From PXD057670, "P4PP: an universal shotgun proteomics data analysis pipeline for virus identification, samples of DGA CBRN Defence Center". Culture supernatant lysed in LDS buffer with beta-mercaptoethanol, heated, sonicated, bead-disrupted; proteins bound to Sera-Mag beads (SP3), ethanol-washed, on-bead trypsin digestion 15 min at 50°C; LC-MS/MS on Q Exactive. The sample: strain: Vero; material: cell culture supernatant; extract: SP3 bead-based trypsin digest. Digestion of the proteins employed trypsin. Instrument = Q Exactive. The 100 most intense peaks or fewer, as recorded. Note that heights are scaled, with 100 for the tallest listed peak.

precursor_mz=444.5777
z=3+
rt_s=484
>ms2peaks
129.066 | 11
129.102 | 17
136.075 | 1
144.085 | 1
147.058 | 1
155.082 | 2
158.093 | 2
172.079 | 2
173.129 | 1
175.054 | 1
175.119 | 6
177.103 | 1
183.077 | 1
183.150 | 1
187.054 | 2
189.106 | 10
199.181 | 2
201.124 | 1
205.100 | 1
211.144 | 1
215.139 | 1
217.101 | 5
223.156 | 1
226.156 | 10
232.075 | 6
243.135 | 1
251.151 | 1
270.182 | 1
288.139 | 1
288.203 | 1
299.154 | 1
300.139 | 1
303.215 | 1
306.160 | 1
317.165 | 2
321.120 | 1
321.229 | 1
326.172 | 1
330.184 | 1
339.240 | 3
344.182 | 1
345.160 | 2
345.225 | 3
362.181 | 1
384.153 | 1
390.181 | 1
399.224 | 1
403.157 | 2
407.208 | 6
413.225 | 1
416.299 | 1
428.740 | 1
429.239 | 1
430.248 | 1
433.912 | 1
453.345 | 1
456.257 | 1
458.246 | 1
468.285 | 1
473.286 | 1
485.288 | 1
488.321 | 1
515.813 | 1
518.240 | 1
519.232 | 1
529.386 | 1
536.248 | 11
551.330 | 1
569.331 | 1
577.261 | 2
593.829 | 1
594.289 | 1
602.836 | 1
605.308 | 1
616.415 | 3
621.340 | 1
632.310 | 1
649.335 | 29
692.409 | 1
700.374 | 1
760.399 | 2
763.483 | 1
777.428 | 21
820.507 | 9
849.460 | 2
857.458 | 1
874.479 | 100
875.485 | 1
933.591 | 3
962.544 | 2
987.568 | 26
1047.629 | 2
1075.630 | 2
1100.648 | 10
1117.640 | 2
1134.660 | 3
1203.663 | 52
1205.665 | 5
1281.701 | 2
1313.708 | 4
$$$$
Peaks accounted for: 129.066 b2, 147.058 internal-AC-CO, 158.093 y1-NH3, 175.054 internal-AC, 175.119 y1, 183.150 internal-LP-CO, 189.106 internal-CL-CO, 211.144 internal-LP, 215.139 internal-IE-CO, 217.101 internal-CL, 226.156 internal-PK, 232.075 b3, 243.135 internal-IE, 288.139 internal-ACL, 306.160 y2, 317.165 a4, 326.172 internal-IET-H2O, 330.184 internal-CLL, 339.240 internal-LPK, 344.182 internal-IET, 345.160 b4, 390.181 y3-NH3, 407.208 y3, 428.740 y7-H2O 2+, 430.248 a5, 458.246 b5, 468.285 internal-PKIE, 518.240 y4-H2O, 536.248 y4, 569.331 internal-PKIET, 632.310 y5-NH3, 649.335 y5, 700.374 internal-PKIETM, 760.399 y6-NH3, 777.428 y6, 857.458 y7-NH3, 874.479 y7, 875.485 y7 isotope, 987.568 y8, 1100.648 y9, 1203.663 y10
Best hit: GACLLPKIETMR 0.99
Precursor mass error: +0.9 ppm
Intensity explained: 76%
Bonds covered: 10 of 11
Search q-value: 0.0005
Protein match: Albumin (ALB, P02769)
Protein positions: 198-209
Precursor neutral mass: 1330.711 Da
Order not shown by the fragments: G1-A2